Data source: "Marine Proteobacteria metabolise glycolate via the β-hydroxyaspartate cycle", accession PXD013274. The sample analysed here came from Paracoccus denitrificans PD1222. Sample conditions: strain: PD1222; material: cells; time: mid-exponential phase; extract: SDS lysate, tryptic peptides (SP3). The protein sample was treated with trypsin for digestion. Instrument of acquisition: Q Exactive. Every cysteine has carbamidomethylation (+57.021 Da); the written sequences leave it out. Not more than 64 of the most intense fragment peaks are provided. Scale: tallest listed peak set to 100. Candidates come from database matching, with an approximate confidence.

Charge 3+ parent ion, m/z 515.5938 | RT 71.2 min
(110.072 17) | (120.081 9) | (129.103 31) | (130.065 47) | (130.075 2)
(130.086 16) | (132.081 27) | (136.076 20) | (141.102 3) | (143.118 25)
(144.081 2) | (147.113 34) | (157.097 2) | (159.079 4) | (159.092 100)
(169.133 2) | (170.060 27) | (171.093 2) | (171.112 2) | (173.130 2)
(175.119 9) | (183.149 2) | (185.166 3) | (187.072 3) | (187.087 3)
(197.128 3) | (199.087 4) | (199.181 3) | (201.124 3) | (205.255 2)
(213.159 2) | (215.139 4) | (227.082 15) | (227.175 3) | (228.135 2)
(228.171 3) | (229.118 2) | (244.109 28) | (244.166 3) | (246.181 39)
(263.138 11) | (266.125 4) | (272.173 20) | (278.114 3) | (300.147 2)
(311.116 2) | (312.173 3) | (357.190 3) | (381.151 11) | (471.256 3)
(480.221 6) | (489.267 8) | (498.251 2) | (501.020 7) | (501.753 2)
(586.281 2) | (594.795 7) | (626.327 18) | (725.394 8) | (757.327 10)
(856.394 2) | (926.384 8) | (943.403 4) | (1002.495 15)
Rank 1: WGIWGGYVHQDVK (secure)
Modifications: none | Formula: C74H101N19O18 | Calculated mass: 1543.7572 Da | Bond coverage: 8 of 12 | Organism: Paracoccus denitrificans
Labelled peaks: 110.072 Imm-H; 129.103 y1-H2O; 130.086 y1-NH3; 136.076 Imm-Y; 143.118 internal GI-CO; 147.113 y1; 159.092 Imm-W; 171.112 internal GI; 228.171 y2-H2O; 244.109 b2; 246.181 y2; 263.138 internal YV; 266.125 internal HQ; 278.114 internal GGY; 357.190 b3; 381.151 internal HQD; 471.256 y4-H2O; 480.221 internal VHQD; 489.267 y4; 501.753 y9 2+; 586.281 y10-NH3 2+; 594.795 y10 2+; 626.327 y5; 725.394 y6; 1002.495 y9